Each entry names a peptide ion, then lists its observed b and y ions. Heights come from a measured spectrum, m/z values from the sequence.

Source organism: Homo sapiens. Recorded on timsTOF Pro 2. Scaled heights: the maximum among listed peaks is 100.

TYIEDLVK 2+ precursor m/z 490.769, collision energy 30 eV
246.181 Th, 100 = y2; 359.265 Th, 79 = y3; 603.335 Th, 73 = y5; 622.272 Th, 23 = b5; 716.419 Th, 58 = y6
735.356 Th, 77 = b6; 834.424 Th, 61 = b7

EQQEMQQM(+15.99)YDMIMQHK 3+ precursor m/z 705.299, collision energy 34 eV
284.172 Th, 63 = y2; 412.230 Th, 59 = y3; 543.271 Th, 57 = y4; 606.764 Th, 68 = y9++; 646.250 Th, 47 = b5
656.355 Th, 100 = y5; 670.793 Th, 42 = y10++; 734.823 Th, 83 = y11++; 787.395 Th, 88 = y6; 800.343 Th, 93 = y12++
1065.486 Th, 64 = y8

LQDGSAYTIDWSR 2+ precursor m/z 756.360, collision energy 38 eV
242.150 Th, 54 = b2; 357.177 Th, 95 = b3; 414.198 Th, 83 = b4; 448.230 Th, 72 = y3; 563.257 Th, 76 = y4
676.341 Th, 100 = y5; 735.331 Th, 78 = b7; 777.389 Th, 48 = y6; 836.378 Th, 76 = b8; 940.452 Th, 39 = y7
1011.489 Th, 52 = y8; 1098.521 Th, 69 = y9; 1155.543 Th, 53 = y10; 1250.569 Th, 18 = b11; 1270.570 Th, 98 = y11
1398.628 Th, 49 = y12

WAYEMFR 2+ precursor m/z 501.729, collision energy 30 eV
258.124 Th, 11 = b2; 322.187 Th, 7 = y2; 421.187 Th, 9 = b3; 453.228 Th, 19 = y3; 550.230 Th, 8 = b4
582.270 Th, 41 = y4; 745.334 Th, 100 = y5; 816.371 Th, 72 = y6; 828.339 Th, 11 = b6

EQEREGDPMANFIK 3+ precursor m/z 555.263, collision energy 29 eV
407.265 Th, 21 = y3; 410.723 Th, 71 = y7++; 521.308 Th, 26 = y4; 592.345 Th, 100 = y5; 703.840 Th, 51 = y12++
723.386 Th, 30 = y6; 729.316 Th, 52 = b6; 767.870 Th, 39 = y13++; 820.439 Th, 71 = y7; 844.343 Th, 46 = b7
941.396 Th, 8 = b8

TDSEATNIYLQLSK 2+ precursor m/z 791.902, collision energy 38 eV
475.287 Th, 100 = y4; 588.372 Th, 57 = y5; 605.241 Th, 46 = b6; 719.284 Th, 35 = b7; 751.435 Th, 72 = y6
978.562 Th, 44 = y8; 995.432 Th, 48 = b9; 1079.609 Th, 74 = y9; 1150.647 Th, 59 = y10

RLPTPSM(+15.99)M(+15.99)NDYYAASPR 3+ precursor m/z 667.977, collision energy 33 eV
270.192 Th, 44 = b2; 272.172 Th, 38 = y2; 359.204 Th, 40 = y3; 367.245 Th, 32 = b3; 414.206 Th, 52 = y7++
430.241 Th, 34 = y4; 468.293 Th, 72 = b4; 501.278 Th, 73 = y5; 530.749 Th, 35 = b9++; 588.263 Th, 67 = b10++
652.378 Th, 48 = b6; 664.341 Th, 100 = y6; 669.794 Th, 31 = b11++; 719.292 Th, 45 = y12++; 751.326 Th, 37 = b12++
767.819 Th, 37 = y13++; 799.413 Th, 30 = b7; 818.343 Th, 43 = y14++; 827.405 Th, 29 = y7; 866.869 Th, 39 = y15++
914.406 Th, 44 = b16++; 942.432 Th, 16 = y8; 946.448 Th, 29 = b8; 1056.474 Th, 27 = y9; 1060.491 Th, 11 = b9
1338.582 Th, 33 = b11

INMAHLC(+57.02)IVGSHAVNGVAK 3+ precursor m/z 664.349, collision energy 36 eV
398.227 Th, 58 = y8++; 519.788 Th, 100 = y11++; 658.388 Th, 67 = y7; 680.355 Th, 76 = b6; 795.447 Th, 22 = y8
837.914 Th, 71 = b16++; 840.385 Th, 51 = b7; 939.501 Th, 33 = y10; 1038.569 Th, 43 = y11

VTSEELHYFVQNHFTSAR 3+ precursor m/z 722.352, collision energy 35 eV
288.155 Th, 64 = b3; 333.188 Th, 40 = y3; 416.707 Th, 63 = y7++; 417.198 Th, 19 = b4; 434.236 Th, 65 = y4
480.736 Th, 100 = y8++; 546.241 Th, 56 = b5; 581.304 Th, 44 = y5; 603.804 Th, 66 = y10++; 659.325 Th, 65 = b6
718.363 Th, 28 = y6; 753.865 Th, 23 = y12++; 810.408 Th, 74 = y13++; 832.406 Th, 49 = y7; 960.450 Th, 28 = b16++
960.465 Th, 37 = y8; 982.966 Th, 12 = y16++; 1033.490 Th, 4 = y17++; 1106.515 Th, 46 = b9; 1206.601 Th, 35 = y10

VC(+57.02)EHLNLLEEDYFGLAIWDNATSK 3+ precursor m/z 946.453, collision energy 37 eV
335.193 Th, 33 = y3; 406.230 Th, 45 = y4; 467.735 Th, 49 = y8++; 520.273 Th, 100 = y5; 526.208 Th, 58 = b4
554.776 Th, 63 = b9++; 588.306 Th, 26 = y11++; 635.299 Th, 47 = y6; 661.841 Th, 44 = y12++; 676.811 Th, 47 = b11++
743.372 Th, 40 = y13++; 753.335 Th, 17 = b6; 758.343 Th, 74 = b12++; 821.379 Th, 65 = y7; 831.877 Th, 54 = b13++
860.388 Th, 91 = b14++; 865.407 Th, 39 = y15++; 866.419 Th, 15 = b7; 916.930 Th, 65 = b15++; 929.928 Th, 52 = y16++
934.463 Th, 53 = y8; 952.448 Th, 92 = b16++; 979.503 Th, 28 = b8; 986.470 Th, 38 = y17++; 1005.500 Th, 22 = y9
1008.990 Th, 38 = b17++; 1108.546 Th, 44 = b9; 1118.584 Th, 23 = y10; 1175.605 Th, 18 = y11; 1237.588 Th, 40 = b10
1322.674 Th, 38 = y12